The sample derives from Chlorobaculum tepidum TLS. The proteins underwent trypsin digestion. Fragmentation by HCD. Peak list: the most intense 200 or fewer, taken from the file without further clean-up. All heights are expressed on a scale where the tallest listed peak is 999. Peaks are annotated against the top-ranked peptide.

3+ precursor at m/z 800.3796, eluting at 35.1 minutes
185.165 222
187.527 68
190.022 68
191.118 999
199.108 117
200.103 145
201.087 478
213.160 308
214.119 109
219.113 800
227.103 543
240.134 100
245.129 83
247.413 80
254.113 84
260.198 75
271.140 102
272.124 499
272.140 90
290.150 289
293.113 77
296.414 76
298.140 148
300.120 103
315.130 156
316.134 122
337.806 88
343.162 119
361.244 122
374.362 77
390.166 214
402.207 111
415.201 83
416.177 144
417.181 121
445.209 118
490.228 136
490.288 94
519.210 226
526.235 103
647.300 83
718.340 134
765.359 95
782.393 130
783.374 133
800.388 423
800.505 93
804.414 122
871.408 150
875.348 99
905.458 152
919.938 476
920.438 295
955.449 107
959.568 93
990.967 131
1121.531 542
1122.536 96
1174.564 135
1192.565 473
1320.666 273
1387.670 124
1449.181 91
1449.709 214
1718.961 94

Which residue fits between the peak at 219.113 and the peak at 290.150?
The gap is 71.037, which matches alanine (A), residue mass 71.037.

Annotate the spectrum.
y2 260.198
y3 361.244
y4 490.288
y7 804.414
y8 905.458
y10 1121.531
y11 1192.565
y12 1320.666
y13 1449.709
y15^2 871.408
y16^2 919.938
y17^2 955.449
y18^2 990.967
b2 219.113
b3 290.150
b5 490.228
y11-18 1174.564
b3-18 272.140
a2 191.118
internal PE-28 199.108
internal AE 201.087
internal PE 227.103
internal AAP 240.134
internal AEA-18 254.113
internal AEA 272.124
internal EY 293.113
internal APE 298.140
internal AEN 315.130
internal AEAA 343.162
internal PEY 390.166
internal TAEN 416.177
internal PEYE 519.210
internal PEYEK 647.300
internal PEYEKA 718.340
y16^2+i 920.438
y10+i 1122.536

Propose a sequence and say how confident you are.
AFAEAAPEYEKASETAENETLK
Match probability: 0.99

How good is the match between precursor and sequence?
Error -0.3 ppm vs. calculated m/z 800.3798.